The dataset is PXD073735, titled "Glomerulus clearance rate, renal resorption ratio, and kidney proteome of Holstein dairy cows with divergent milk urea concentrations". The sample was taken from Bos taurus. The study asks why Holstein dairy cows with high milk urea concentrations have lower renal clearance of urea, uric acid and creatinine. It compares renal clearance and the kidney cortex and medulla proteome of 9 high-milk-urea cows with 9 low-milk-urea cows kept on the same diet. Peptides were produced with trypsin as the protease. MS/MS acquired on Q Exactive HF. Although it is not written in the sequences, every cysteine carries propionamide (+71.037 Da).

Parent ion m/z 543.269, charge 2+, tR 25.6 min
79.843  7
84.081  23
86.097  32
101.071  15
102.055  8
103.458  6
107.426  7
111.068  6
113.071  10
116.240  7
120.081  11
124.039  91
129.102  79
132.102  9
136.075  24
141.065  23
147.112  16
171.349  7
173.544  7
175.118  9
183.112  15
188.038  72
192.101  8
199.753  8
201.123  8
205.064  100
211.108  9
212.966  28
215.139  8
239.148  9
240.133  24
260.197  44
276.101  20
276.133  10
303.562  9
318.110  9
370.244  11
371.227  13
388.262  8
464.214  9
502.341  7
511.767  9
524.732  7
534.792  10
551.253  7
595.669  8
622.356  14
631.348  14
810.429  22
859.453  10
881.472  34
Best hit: GM[Oxidation]ASTSFQKI (confidence 0.99)
Modified residues: oxidation on M2; Matched intensity: 40%; Backbone bonds with an ion: 5 of 9; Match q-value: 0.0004; Protein: Large ribosomal subunit protein bL9m (MRPL9, Q2TBK2); Residues: 259-268; Protein's organism: Bos taurus; Measured neutral mass: 1084.523 Da; Residues whose order the peaks leave open: G1-M2, S4-T5, S6-Q8
Matched peaks:
K-NH3 immonium 84.081
L/I immonium 86.097
Q immonium 101.071
F immonium 120.081
y(1) 132.102
b(2)-CH4SO 141.065
b(2) 205.064
y(2) 260.197
b(3) 276.101
y(3)-H2O 370.244
y(3)-NH3 371.227
TSFQ internal 464.214
y(5) 622.356
y(7) 810.429
y(8) 881.472